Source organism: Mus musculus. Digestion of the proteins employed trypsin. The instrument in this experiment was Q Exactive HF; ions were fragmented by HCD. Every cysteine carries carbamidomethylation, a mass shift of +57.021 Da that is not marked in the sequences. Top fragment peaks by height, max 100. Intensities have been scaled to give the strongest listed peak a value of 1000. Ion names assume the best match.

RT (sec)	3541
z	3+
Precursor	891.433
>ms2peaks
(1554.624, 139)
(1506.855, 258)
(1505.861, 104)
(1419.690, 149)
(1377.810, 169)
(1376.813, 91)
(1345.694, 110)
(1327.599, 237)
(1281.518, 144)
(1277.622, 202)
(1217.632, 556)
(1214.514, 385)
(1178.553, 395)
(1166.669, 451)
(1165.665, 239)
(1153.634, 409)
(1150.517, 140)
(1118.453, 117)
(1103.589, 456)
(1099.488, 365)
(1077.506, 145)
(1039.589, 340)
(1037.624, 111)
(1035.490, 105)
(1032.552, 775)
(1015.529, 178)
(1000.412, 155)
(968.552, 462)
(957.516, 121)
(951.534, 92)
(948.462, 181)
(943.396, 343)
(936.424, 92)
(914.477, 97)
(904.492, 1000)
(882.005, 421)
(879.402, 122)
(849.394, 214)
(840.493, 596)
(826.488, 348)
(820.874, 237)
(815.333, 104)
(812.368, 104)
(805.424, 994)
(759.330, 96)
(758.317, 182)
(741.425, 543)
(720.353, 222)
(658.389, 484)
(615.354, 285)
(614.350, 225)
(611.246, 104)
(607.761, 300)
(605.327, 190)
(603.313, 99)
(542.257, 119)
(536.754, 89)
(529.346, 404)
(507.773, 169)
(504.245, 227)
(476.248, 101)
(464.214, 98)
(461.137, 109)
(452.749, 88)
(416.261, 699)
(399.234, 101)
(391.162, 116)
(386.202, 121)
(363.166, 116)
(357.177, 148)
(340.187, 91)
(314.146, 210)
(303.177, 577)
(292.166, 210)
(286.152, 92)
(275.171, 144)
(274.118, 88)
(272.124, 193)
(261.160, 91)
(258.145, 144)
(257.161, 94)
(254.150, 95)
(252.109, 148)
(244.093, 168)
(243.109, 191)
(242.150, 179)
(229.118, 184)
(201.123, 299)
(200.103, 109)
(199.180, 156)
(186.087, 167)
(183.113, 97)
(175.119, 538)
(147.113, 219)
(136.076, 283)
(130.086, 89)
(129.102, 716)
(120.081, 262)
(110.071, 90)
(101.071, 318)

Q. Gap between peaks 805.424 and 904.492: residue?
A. Spacing 99.068 -> valine (V), residue mass 99.068.

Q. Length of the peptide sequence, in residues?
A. It has 23 residues.

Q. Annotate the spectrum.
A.
101.071  immonium Q
120.081  immonium F
136.076  immonium Y
175.119  y1
186.087  internal-GQ
200.103  internal-AQ
201.123  internal-DL-CO
229.118  internal-DL
242.150  internal-LQ
243.109  internal-QN
272.124  internal-GVD
286.152  y2-NH3
292.166  b2
303.177  y2
314.146  internal-QNA
357.177  internal-DLQ
399.234  y3-NH3
416.261  y3
452.749  y7²⁺
464.214  b4
507.773  y8-H2O²⁺
529.346  y4
607.761  b11²⁺
611.246  b5
658.389  y5
741.425  y6-CH4SO
758.317  b6
805.424  y6
815.333  b7
820.874  b15²⁺
840.493  y7-CH4SO
879.402  b8-CH4SO
904.492  y7
936.424  b9-CH4SO
943.396  b8
968.552  y8-CH4SO
1000.412  b9
1015.529  y8-NH3
1032.552  y8
1035.490  b10-CH4SO
1039.589  y9-CH4SO
1099.488  b10
1103.589  y9
1150.517  b11-CH4SO
1153.634  y10-CH4SO
1214.514  b11
1217.632  y10
1327.599  b12
1345.694  y11

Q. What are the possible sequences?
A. YKGDM(ox)FGQGVDLQNAQVM(ox)ELLQR, probability 0.99
Probable second peptide in the scan: GADFLVTEVENGGSLGSK, charge 2, m/z 890.44; its peaks: y1 147.113, b3 244.093, b4 391.162, b5 504.245, b6 603.313, y7 605.327